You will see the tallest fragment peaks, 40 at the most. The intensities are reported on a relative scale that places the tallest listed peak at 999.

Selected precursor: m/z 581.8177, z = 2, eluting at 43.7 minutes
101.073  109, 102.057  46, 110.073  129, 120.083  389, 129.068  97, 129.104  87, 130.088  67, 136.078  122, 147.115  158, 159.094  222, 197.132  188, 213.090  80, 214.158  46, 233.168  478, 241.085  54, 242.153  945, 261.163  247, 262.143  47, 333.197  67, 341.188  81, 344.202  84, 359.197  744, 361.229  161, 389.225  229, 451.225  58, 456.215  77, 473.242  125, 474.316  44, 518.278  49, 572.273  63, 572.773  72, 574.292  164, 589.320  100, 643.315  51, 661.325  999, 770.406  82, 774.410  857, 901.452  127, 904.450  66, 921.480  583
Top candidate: GALFISTNPDK, probability 99%
Mods: none
Calculated monoisotopic mass: 1161.6030 Da
Mass error: +15.3 ppm
Bonds covered: 9 of 10
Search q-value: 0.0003
Precursor neutral mass: 1161.621 Da
Explained peaks:
101.073: a2
120.083: immonium F
129.068: b2
129.104: y1-H2O
130.088: y1-NH3
147.115: y1
213.090: int PD
214.158: a3
233.168: int LF-CO
242.153: b3
261.163: int LF
262.143: y2
341.188: y3-H2O
359.197: y3
361.229: a4
389.225: b4
456.215: y4-NH3
473.242: y4
574.292: y5
643.315: y6-H2O
661.325: y6
774.410: y7
904.450: y8-NH3
921.480: y8

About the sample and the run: Recorded for this sample: material: bacterial cells; medium: meat simulation medium; time: exponential growth phase. Digestion: trypsin. MS instrument: Q Exactive HF-X | fragmentation: HCD.